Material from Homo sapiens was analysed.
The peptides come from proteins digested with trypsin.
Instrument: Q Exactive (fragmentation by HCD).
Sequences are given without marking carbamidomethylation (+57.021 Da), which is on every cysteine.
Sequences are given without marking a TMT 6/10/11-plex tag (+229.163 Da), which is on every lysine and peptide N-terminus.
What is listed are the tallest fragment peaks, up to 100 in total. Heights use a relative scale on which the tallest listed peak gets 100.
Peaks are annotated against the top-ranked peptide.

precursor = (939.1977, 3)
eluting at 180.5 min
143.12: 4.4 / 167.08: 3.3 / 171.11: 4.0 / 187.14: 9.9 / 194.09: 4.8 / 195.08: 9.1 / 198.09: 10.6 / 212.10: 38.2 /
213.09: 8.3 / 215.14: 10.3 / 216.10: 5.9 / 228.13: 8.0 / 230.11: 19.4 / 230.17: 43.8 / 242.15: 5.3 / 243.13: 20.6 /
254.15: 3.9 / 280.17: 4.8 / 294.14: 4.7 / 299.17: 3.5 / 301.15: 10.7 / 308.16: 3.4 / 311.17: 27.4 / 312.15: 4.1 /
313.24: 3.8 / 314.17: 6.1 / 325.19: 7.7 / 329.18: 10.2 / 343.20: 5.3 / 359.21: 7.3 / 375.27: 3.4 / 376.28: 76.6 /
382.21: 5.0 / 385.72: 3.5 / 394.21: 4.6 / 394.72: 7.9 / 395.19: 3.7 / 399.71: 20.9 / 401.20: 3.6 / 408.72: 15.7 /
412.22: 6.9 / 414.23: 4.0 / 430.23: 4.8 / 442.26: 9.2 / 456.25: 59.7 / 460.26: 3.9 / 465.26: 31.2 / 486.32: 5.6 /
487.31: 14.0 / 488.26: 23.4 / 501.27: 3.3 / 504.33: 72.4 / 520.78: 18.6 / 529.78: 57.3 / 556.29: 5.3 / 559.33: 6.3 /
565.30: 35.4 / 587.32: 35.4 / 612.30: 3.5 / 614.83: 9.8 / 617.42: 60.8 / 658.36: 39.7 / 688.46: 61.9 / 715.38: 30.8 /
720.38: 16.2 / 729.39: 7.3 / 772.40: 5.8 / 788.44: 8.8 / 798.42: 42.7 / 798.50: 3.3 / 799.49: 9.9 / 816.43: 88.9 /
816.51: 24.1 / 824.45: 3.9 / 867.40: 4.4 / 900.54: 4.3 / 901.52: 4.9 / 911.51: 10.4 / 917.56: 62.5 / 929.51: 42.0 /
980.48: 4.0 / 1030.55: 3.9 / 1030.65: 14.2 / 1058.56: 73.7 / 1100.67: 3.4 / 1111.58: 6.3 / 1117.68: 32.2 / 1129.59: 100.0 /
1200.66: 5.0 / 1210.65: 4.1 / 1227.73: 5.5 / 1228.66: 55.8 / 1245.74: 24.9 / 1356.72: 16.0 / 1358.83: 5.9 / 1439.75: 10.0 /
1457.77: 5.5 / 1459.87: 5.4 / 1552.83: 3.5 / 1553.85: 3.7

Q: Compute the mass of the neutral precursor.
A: In daltons, 2814.571, from (m/z − 1.00728) × 3.

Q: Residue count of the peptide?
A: Residue count: 22.

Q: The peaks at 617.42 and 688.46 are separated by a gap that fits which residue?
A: Gap: 71.04 | Match: alanine (A) | Residue mass: 71.04

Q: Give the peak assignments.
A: y1 (376.28); y2 (504.33); y3 (617.42); y4 (688.46); y5 (816.51); y6 (917.56); y7 (1030.65); y8 (1117.68); y9 (1245.74); y11 (1459.87); b1 (359.21); b2 (488.26); b3 (587.32); b4 (658.36); b5 (715.38); b6 (816.43); b7 (929.51); b8 (1058.56); b9 (1129.59); b10 (1228.66); b11 (1356.72); b12 (1457.77); y2-H2O (486.32); y2-NH3 (487.31); y5-NH3 (799.49); y6-NH3 (900.54); y9-H2O (1227.73); b6-H2O (798.42); b7-H2O (911.51); b9-H2O (1111.58); b10-H2O (1210.65); b12-H2O (1439.75); b13-H2O (1552.83); a2 (460.26); a3 (559.33); a6 (788.44); a7 (901.52); a10 (1200.66); int VA-CO (143.12); int VA (171.11); int TL-CO (187.14); int QS-H2O (198.09); int QT-H2O (212.10); int TL (215.14); int QS (216.10); int VQ (228.13); int QT (230.11); int IQ (242.15); int LE (243.13); int AVQ (299.17); int TQA (301.15); int VQT-H2O (311.17); int LEA (314.17); int QTI-H2O (325.19); int VQT (329.18); int QTI (343.20); int GTLE (401.20); int ITQA (414.23); int TIQS (430.23); whole tag (230.17)

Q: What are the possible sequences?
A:
  EEVAGTLEAVQTIQSITQALQK - 0.99

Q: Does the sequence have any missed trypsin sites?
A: None were missed.

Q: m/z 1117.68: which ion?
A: For m/z 1117.68, the assignment is y8: the last 8 residues (SITQALQK), charge 1+.